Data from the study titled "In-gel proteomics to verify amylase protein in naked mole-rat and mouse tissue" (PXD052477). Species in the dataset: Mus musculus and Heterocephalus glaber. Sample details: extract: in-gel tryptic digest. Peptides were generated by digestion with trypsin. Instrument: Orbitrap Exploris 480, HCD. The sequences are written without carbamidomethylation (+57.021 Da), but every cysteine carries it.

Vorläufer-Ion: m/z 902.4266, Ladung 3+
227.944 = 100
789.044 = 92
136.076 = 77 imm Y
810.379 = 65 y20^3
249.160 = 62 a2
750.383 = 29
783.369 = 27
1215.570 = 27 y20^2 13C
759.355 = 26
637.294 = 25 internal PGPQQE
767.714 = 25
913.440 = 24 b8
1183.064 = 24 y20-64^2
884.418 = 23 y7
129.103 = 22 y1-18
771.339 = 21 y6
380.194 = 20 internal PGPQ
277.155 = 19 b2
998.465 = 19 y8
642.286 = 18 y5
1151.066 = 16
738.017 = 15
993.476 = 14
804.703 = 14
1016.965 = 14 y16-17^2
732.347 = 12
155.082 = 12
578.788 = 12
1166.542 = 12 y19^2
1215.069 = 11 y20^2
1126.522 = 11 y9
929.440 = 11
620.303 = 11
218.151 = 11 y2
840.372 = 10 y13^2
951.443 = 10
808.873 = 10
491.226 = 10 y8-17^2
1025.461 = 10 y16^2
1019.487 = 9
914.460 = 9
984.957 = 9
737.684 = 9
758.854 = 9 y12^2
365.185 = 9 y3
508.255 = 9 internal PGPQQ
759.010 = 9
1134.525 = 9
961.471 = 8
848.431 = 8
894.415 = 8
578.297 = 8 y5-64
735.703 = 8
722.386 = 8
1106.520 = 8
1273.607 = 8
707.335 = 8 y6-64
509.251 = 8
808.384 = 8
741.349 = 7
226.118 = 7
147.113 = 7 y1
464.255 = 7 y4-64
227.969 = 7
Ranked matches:
- YLPGPQQEIYKDM[Oxidation]QNLENYM[Oxidation]AK [0.99]
Molecular formula: C119H181N29O39S2 | Theoretical neutral mass: 2704.2513 Da | Precursor mass error: +2.5 ppm | Matched intensity: 50%